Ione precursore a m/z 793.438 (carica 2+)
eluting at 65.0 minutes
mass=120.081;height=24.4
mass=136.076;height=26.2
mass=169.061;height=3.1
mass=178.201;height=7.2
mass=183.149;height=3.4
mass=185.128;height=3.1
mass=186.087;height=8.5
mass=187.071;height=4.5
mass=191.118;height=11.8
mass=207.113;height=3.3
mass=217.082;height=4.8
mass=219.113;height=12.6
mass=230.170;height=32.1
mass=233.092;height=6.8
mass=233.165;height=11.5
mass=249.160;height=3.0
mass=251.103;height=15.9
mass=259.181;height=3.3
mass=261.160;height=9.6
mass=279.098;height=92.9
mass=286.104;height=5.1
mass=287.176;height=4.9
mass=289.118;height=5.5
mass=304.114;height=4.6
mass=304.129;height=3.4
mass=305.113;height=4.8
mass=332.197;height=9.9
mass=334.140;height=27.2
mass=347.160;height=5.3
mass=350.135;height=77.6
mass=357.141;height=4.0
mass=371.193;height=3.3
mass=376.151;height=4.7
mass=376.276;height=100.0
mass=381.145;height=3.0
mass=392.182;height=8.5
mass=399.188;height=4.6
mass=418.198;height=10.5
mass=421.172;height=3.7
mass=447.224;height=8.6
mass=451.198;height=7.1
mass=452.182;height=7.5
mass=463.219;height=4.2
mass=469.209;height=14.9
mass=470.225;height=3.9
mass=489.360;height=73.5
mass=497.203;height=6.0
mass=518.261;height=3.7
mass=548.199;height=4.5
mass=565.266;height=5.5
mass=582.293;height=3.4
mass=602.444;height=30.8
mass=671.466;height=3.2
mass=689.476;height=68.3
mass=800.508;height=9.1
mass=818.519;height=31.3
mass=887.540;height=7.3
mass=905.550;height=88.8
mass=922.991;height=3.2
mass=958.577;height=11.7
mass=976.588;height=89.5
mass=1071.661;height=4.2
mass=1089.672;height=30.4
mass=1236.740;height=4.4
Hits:
* YDAFLASESLIK(+229.16), probability 0.99
Modifications: a TMT 6/10/11-plex tag on K12
Elemental formula: C71[13C]4H117N14[15N]O22
Calculated monoisotopic mass: 1584.8602 Da
Explained intensity: 87%
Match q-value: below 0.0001
Taxon: Mus musculus
Observed mass: 1584.861 Da
Peak annotations:
mass=120.081;height=24.4 [Imm-F]
mass=136.076;height=26.2 [Imm-Y]
mass=169.061;height=3.1 [?]
mass=178.201;height=7.2 [?]
mass=183.149;height=3.4 [?]
mass=185.128;height=3.1 [int. LA]
mass=186.087;height=8.5 [?]
mass=187.071;height=4.5 [int. DA]
mass=191.118;height=11.8 [int. AF-CO]
mass=207.113;height=3.3 [?]
mass=217.082;height=4.8 [int. SE]
mass=219.113;height=12.6 [int. AF]
mass=230.170;height=32.1 [tag ion]
mass=233.092;height=6.8 [?]
mass=233.165;height=11.5 [int. FL-CO]
mass=249.160;height=3.0 [?]
mass=251.103;height=15.9 [a2]
mass=259.181;height=3.3 [?]
mass=261.160;height=9.6 [int. FL]
mass=279.098;height=92.9 [b2]
mass=286.104;height=5.1 [int. SES-H2O]
mass=287.176;height=4.9 [?]
mass=289.118;height=5.5 [?]
mass=304.114;height=4.6 [int. SES]
mass=304.129;height=3.4 [?]
mass=305.113;height=4.8 [?]
mass=332.197;height=9.9 [int. AFL]
mass=334.140;height=27.2 [int. DAF]
mass=347.160;height=5.3 [?]
mass=350.135;height=77.6 [b3]
mass=357.141;height=4.0 [?]
mass=371.193;height=3.3 [?]
mass=376.151;height=4.7 [?]
mass=376.276;height=100.0 [y1]
mass=381.145;height=3.0 [?]
mass=392.182;height=8.5 [?]
mass=399.188;height=4.6 [?]
mass=418.198;height=10.5 [?]
mass=421.172;height=3.7 [?]
mass=447.224;height=8.6 [int. DAFL]
mass=451.198;height=7.1 [?]
mass=452.182;height=7.5 [?]
mass=463.219;height=4.2 [?]
mass=469.209;height=14.9 [a4]
mass=470.225;height=3.9 [?]
mass=489.360;height=73.5 [y2]
mass=497.203;height=6.0 [b4]
mass=518.261;height=3.7 [?]
mass=548.199;height=4.5 [?]
mass=565.266;height=5.5 [?]
mass=582.293;height=3.4 [?]
mass=602.444;height=30.8 [y3]
mass=671.466;height=3.2 [y4-H2O]
mass=689.476;height=68.3 [y4]
mass=800.508;height=9.1 [y5-H2O]
mass=818.519;height=31.3 [y5]
mass=887.540;height=7.3 [y6-H2O]
mass=905.550;height=88.8 [y6]
mass=922.991;height=3.2 [?]
mass=958.577;height=11.7 [y7-H2O]
mass=976.588;height=89.5 [y7]
mass=1071.661;height=4.2 [y8-H2O]
mass=1089.672;height=30.4 [y8]
mass=1236.740;height=4.4 [y9]

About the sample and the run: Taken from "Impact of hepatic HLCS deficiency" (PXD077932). The origin of the sample is Mus musculus. Proteolysis: trypsin. Spectra were recorded on Orbitrap Fusion Lumos using HCD fragmentation.